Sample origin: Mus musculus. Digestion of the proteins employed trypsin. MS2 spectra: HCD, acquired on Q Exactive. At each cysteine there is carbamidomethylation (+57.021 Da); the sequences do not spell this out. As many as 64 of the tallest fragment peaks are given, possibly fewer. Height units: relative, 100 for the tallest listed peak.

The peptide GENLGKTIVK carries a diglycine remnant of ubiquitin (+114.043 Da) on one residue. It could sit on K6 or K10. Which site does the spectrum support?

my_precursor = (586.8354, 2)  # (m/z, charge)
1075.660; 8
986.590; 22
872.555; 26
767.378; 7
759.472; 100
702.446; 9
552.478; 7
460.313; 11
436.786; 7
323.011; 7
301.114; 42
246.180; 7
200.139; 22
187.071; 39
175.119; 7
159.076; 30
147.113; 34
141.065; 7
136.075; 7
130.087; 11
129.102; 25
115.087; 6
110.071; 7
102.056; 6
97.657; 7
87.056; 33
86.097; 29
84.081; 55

K6 is the site: GENLGK[+114.0429]TIVK. When tested against y1 at 147.113, y2 at 246.180 and y4 at 460.313, the placement at K6 holds and the placement at K10 does not.

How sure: secure, 99%
Interpreted peaks: 84.081 -> Imm-K-17, 86.097 -> Imm-L/I, 87.056 -> Imm-N, 102.056 -> Imm-E, 129.102 -> y1-18, 130.087 -> y1-17, 147.113 -> y1, 159.076 -> a2, 187.071 -> b2, 246.180 -> y2, 301.114 -> b3, 436.786 -> y7^2+, 460.313 -> y4, 702.446 -> y5, 759.472 -> y6, 872.555 -> y7, 986.590 -> y8